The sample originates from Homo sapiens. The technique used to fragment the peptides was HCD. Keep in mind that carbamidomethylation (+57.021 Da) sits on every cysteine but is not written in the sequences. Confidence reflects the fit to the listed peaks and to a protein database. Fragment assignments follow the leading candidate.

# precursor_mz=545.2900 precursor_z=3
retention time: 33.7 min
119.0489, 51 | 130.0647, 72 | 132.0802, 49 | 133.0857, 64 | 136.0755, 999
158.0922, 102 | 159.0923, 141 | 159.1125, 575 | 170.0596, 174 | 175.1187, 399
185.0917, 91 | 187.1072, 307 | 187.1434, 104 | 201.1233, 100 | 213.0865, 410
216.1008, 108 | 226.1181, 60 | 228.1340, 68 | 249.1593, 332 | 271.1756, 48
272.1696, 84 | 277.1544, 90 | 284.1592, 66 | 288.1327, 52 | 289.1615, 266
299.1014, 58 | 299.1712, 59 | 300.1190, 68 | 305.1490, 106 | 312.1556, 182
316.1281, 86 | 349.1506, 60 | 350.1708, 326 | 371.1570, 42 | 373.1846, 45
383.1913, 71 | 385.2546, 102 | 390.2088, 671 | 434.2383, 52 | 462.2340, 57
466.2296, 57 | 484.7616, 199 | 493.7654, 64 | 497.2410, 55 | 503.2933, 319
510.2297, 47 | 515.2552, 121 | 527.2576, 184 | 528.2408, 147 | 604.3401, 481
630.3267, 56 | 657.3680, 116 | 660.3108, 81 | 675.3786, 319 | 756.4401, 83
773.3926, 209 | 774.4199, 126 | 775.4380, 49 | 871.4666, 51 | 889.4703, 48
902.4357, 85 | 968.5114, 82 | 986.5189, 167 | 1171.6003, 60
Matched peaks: y1 +R 175.12, y3 +GG 289.16, y4 +T 390.21, y5 +L 503.29, y6 +T 604.34, y7 +A 675.38, y9 +DV 889.47, y10 +P 986.52, y10++ 493.77, y13 +GGA 1171.60, b2 +SV 187.11, b3 +Y 350.17, y1-NH3 158.09, y4-NH3 373.18, y7-H2O 657.37, y8-H2O 756.44, y9-H2O 871.47, y10-H2O 968.51, y10-H2O++ 484.76, b7-H2O 630.33, a2 159.11, internal-PD-CO 185.09, internal-PD 213.09, internal-GAP 226.12, internal-IGG 228.13, internal-YI-CO 249.16, internal-YI 277.15, internal-IGGA 299.17, internal-PDV 312.16, internal-APDV 383.19, imm Y 136.08
Plausible peptides:
  SVYIGGAPDVATLTGGR (prob. 99%)
Mods: none; Formula: C71H116N20O24; Theoretical neutral mass: 1632.8471 Da; Matched intensity: 71%; Protein: Basement membrane-specific heparan sulfate proteoglycan core protein (HSPG2, P98160); Taxon: Homo sapiens; Neutral mass: 1632.848 Da; Stretches of unproven order: S1-V2, G5-A7, D9-V10